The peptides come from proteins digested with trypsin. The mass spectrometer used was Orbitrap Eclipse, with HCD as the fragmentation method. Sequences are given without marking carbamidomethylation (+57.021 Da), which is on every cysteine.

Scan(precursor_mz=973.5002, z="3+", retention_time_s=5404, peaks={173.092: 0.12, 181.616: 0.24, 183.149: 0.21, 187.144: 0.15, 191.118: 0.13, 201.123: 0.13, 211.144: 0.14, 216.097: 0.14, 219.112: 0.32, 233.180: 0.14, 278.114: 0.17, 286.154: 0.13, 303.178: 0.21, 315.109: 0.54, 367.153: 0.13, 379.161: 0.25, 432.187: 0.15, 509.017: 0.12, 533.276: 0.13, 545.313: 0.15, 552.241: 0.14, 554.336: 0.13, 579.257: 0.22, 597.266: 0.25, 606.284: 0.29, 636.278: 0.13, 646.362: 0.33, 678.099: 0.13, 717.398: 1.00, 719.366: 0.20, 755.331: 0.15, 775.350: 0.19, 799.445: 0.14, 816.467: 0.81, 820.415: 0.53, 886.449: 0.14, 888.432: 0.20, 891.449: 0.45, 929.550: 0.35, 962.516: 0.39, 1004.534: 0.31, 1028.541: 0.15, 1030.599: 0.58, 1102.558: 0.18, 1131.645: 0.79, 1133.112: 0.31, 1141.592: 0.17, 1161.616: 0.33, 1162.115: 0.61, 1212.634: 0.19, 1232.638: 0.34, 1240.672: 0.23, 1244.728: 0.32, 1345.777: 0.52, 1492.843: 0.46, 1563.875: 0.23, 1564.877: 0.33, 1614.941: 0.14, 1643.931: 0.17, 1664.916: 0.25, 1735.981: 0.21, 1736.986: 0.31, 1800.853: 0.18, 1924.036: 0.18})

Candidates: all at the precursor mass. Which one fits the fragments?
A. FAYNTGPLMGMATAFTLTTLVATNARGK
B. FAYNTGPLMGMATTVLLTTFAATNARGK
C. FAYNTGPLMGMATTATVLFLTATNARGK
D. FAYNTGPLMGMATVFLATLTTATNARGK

Option A: FAYNTGPLMGMATAFTLTTLVATNARGK. b and y ions matched in the spectrum: 19 for A, 12 for B, 12 for C and 12 for D.

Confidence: confident
Peak assignments:
int(AT)	173.092
int(PL-CO)	183.149
a2+	191.118
int(PL)	211.144
int(NT)	216.097
b2+	219.112
int(YN)	278.114
int(YNT)	379.161
y5+	545.313
b5-H2O+	579.257
b5+	597.266
b6-H2O+	636.278
y6+	646.362
y7+	717.398
y8-NH3+	799.445
y8+	816.467
y9+	929.550
y19++	962.516
y10+	1030.599
y11+	1131.645
y22++	1133.112
y23++	1161.616
y23++ iso1	1162.115
y12+	1244.728
y13+	1345.777
y14+	1492.843
y15+	1563.875
y15+ iso1	1564.877
y16+	1664.916
y17+	1735.981
y17+ iso1	1736.986
y19+	1924.036
Likely interfering peptide: SNPENNVGLM(ox)TLSNTVEVLATLTSDAGR (3+, m/z 973.81): y3+ 303.178, y6+ 606.284, y7+ 719.366, b7+ 755.331, y8+ 820.415, y9+ 891.449, y10+ 1004.534, y12+ 1232.638